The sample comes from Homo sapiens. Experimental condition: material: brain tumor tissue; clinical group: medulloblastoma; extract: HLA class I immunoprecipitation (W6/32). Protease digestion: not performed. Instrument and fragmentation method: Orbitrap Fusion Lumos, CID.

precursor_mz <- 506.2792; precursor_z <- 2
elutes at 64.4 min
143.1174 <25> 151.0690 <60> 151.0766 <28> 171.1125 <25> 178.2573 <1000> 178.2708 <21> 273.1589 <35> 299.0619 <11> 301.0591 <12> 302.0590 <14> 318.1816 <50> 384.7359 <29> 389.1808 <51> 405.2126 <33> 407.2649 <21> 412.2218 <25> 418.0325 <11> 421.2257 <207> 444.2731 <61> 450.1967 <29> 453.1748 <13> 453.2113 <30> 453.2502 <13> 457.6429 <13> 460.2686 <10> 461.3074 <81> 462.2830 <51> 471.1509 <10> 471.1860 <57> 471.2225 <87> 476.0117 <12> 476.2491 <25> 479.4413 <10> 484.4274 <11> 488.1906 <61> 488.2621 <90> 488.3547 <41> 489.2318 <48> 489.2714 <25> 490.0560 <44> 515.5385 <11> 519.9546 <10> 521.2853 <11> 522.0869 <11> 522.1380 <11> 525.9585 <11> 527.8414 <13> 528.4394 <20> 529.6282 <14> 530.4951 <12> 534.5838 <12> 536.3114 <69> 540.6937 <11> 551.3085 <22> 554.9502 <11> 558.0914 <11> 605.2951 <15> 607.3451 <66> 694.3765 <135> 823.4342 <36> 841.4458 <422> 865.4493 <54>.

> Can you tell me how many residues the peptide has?
9 amino acid residues.

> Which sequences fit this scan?
GIFSAEFLK (0.99)

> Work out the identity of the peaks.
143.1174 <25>[a2] 151.0690 <60>[none] 151.0766 <28>[none] 171.1125 <25>[b2] 178.2573 <1000>[none] 178.2708 <21>[none] 273.1589 <35>[none] 299.0619 <11>[none] 301.0591 <12>[none] 302.0590 <14>[none] 318.1816 <50>[b3] 384.7359 <29>[none] 389.1808 <51>[none] 405.2126 <33>[b4] 407.2649 <21>[y3] 412.2218 <25>[y7-H2O²⁺] 418.0325 <11>[none] 421.2257 <207>[y7²⁺] 444.2731 <61>[none] 450.1967 <29>[none] 453.1748 <13>[none] 453.2113 <30>[none] 453.2502 <13>[none] 457.6429 <13>[none] 460.2686 <10>[none] 461.3074 <81>[none] 462.2830 <51>[none] 471.1509 <10>[none] 471.1860 <57>[none] 471.2225 <87>[none] 476.0117 <12>[none] 476.2491 <25>[b5] 479.4413 <10>[none] 484.4274 <11>[none] 488.1906 <61>[none] 488.2621 <90>[none] 488.3547 <41>[none] 489.2318 <48>[none] 489.2714 <25>[none] 490.0560 <44>[none] 515.5385 <11>[none] 519.9546 <10>[none] 521.2853 <11>[none] 522.0869 <11>[none] 522.1380 <11>[none] 525.9585 <11>[none] 527.8414 <13>[none] 528.4394 <20>[none] 529.6282 <14>[none] 530.4951 <12>[none] 534.5838 <12>[none] 536.3114 <69>[y4] 540.6937 <11>[none] 551.3085 <22>[none] 554.9502 <11>[none] 558.0914 <11>[none] 605.2951 <15>[b6] 607.3451 <66>[y5] 694.3765 <135>[y6] 823.4342 <36>[y7-H2O] 841.4458 <422>[y7] 865.4493 <54>[b8].